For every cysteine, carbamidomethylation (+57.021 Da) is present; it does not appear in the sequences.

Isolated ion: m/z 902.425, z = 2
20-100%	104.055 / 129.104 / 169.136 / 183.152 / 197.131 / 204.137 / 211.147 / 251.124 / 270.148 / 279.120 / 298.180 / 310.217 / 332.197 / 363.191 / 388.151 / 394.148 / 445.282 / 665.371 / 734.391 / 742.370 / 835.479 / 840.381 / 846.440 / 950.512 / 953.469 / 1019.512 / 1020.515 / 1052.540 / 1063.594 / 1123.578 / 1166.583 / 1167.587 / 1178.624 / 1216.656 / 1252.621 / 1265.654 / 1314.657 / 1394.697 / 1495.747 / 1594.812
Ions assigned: 204.137 -> y2, 840.381 -> y8, 953.469 -> y9, 1052.540 -> y10, 1123.578 -> y11, 1252.621 -> y12, 279.120 -> b2, 394.148 -> b3, 129.104 -> y1-H2O, 251.124 -> a2, 104.055 -> imm(M)
Best candidate: MFDSAEAVIEDSYAAGK, 0.99
Mods: none; Chemical formula: C78H118N18O29S; Monoisotopic mass: 1802.8033 Da; Share of listed intensity explained: 29%; Backbone bonds with an ion: 8 of 16; Protein's organism: Carnobacterium divergens; Stretches of unproven order: M1-F2, S4-A5, E10-A15, G16-K17
Probably mixed in: IPVTESDLDGLGYLQGK (2+, m/z 902.98): 211.147 -> b2, 310.217 -> b3, 332.197 -> y3, 445.282 -> y4, 665.371 -> y6, 742.370 -> b7, 835.479 -> y8, 950.512 -> y9, 1063.594 -> y10, 1178.624 -> y11, 1265.654 -> y12, 1394.697 -> y13, 1495.747 -> y14, 1594.812 -> y15

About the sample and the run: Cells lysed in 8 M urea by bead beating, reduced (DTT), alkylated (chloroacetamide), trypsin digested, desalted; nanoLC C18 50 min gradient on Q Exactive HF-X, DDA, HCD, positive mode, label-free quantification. The sample: material: bacterial cells; medium: meat simulation medium; time: exponential growth phase. Digested with trypsin. How were the spectra acquired? On Q Exactive HF-X, using HCD.